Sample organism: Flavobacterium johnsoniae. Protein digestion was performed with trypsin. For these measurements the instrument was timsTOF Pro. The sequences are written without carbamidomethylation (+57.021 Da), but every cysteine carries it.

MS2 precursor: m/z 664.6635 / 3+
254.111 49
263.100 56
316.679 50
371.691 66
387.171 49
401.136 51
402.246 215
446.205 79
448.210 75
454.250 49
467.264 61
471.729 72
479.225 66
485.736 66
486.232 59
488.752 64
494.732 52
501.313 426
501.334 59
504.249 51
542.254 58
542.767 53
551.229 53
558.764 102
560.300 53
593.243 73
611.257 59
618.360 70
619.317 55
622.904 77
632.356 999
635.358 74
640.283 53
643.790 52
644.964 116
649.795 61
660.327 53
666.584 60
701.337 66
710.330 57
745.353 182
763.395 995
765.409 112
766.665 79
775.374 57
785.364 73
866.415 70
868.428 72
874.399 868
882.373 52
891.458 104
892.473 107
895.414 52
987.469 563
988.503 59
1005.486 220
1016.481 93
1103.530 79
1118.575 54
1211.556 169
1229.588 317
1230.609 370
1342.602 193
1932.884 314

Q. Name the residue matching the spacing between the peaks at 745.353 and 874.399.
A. The difference is 129.046, which corresponds to glutamate (E), residue mass 129.043.

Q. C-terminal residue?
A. R = arginine.

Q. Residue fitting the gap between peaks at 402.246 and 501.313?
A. The distance between the peaks is 99.067, which fits the residue mass of valine (V), 99.068.

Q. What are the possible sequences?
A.
#1 KGMEGLEEINQMMVNLR: 99%

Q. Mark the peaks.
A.
316.679 y5 2+
402.246 y3
446.205 b4
485.736 b9-NH3 2+
494.732 y8-NH3 2+
501.313 y4
542.254 b10-H2O 2+
632.356 y5
745.353 b7
763.395 y6
874.399 b8
891.458 y7
895.414 y15-NH3 2+
987.469 b9
1005.486 y8
1118.575 y9
1211.556 b11-H2O
1229.588 b11
1230.609 y10-NH3
1342.602 b12-H2O

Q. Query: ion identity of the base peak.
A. The identity of the m/z 632.356 peak is y5: the last 5 residues (MVNLR), charge 1+.